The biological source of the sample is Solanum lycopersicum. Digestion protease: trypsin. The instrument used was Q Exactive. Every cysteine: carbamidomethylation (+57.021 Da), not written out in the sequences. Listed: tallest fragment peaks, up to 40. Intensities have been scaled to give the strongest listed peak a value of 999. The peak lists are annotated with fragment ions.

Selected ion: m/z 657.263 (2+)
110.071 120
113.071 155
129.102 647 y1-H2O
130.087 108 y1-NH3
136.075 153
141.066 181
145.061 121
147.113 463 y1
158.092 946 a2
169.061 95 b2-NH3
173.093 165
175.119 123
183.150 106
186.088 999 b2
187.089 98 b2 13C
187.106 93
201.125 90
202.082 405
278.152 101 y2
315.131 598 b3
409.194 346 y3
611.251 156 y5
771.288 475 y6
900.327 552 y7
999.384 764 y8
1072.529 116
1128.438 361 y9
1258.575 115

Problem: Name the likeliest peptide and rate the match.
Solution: NAEVECSDMMK
Match probability: 0.99

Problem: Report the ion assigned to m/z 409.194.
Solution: The identity of the m/z 409.194 peak is y3: the last 3 residues (MMK), charge 1+.

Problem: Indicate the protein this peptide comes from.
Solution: Non-specific lipid-transfer protein (LOC101254216, A0A3Q7HQ49), residues 25 to 35.